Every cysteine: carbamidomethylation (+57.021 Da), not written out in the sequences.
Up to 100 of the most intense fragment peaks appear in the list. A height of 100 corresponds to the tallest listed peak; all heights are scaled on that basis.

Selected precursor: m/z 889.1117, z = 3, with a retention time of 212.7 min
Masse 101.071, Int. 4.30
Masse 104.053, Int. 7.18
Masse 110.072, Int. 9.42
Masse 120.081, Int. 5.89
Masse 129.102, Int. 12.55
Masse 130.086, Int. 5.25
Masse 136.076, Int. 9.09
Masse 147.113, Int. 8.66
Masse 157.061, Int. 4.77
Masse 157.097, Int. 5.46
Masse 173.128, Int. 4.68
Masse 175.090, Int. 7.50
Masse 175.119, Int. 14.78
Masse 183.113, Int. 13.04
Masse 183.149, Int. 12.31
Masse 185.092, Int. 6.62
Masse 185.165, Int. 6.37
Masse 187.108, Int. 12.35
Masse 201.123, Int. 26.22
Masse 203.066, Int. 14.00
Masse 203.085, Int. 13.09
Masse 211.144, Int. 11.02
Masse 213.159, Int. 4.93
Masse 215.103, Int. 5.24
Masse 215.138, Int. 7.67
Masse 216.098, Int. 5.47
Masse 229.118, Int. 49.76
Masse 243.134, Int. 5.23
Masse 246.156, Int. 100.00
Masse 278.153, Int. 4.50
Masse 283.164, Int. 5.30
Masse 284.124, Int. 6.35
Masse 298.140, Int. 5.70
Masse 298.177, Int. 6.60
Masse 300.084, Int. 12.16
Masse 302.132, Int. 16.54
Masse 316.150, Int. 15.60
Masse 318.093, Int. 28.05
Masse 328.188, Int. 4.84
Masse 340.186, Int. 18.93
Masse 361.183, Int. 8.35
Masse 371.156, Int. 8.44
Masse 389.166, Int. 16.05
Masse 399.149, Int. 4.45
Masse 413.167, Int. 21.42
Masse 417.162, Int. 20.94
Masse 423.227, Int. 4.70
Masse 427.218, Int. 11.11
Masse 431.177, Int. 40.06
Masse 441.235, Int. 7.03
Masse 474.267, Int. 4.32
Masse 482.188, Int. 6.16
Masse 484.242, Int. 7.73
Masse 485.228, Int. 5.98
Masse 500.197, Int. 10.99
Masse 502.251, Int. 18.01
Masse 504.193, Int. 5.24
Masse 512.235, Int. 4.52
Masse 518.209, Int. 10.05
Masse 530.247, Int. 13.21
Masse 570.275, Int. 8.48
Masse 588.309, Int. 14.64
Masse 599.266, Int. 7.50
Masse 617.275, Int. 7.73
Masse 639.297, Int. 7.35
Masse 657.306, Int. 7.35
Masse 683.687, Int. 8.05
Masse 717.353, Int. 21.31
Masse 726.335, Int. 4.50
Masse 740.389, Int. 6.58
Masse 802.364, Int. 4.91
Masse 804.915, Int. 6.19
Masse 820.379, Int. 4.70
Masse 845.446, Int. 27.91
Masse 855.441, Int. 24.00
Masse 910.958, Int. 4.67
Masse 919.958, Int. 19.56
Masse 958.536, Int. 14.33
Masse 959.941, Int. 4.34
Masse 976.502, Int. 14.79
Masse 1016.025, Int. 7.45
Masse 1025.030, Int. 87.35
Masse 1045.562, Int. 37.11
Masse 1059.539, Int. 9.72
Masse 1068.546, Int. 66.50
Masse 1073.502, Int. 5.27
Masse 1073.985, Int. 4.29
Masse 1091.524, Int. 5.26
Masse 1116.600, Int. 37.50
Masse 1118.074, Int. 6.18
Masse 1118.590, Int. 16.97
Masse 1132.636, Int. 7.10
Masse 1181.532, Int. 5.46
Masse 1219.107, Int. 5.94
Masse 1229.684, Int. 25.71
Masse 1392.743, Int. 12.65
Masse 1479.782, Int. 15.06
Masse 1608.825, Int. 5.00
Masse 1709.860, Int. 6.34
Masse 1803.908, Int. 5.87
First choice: LDSDVSPLETESYLASLKENIDAR - very high
Calculated monoisotopic mass: 2664.3130 Da
Share of listed intensity explained: 80%
Bond coverage: 22 of 23
Protein match: Ropporin-1-like protein (ROPN1L, Q96C74)
Taxon: Homo sapiens
Precursor neutral mass: 2664.313 Da
Order taken from the database: L1-D2
Annotation: 136.076 -> imm(Y), 157.097 -> SP-28 internal, 175.119 -> y1, 183.149 -> PL-28 internal, 185.092 -> SP internal, 187.108 -> VS internal, 201.123 -> a2, 203.066 -> DS internal, 211.144 -> PL internal, 215.103 -> DV internal, 215.138 -> LE-28 internal, 229.118 -> b2, 243.134 -> LE internal, 246.156 -> y2, 284.124 -> SDV-18 internal, 298.140 -> b3-18, 298.177 -> SPL internal, 300.084 -> DSD-18 internal, 302.132 -> SDV internal, 316.150 -> b3, 318.093 -> DSD internal, 340.186 -> PLE internal, 361.183 -> y3, 389.166 -> SDVS internal, 413.167 -> b4-18, 417.162 -> DSDV internal, 423.227 -> y7(2+), 427.218 -> SPLE internal, 431.177 -> b4, 441.235 -> PLET internal, 474.267 -> y4, 502.251 -> a5, 512.235 -> b5-18, 530.247 -> b5, 570.275 -> PLETE internal, 588.309 -> y5, 599.266 -> b6-18, 617.275 -> b6, 657.306 -> PLETES internal, 717.353 -> y6, 740.389 -> y13(2+), 804.915 -> y14(2+), 845.446 -> y7, 855.441 -> y15(2+), 910.958 -> y16-18(2+), 919.958 -> y16(2+), 958.536 -> y8, 976.502 -> y17(2+), 1016.025 -> y18-18(2+), 1025.030 -> y18(2+), 1045.562 -> y9, 1059.539 -> y19-18(2+), 1068.546 -> y19(2+), 1116.600 -> y10, 1118.074 -> y20(2+), 1219.107 -> y22(2+), 1229.684 -> y11, 1392.743 -> y12, 1479.782 -> y13, 1608.825 -> y14, 1709.860 -> y15

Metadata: Source organism: Homo sapiens. Conditions of this sample: material: ejaculated spermatozoa. The sample was digested using trypsin. Tandem mass spectra were obtained by HCD.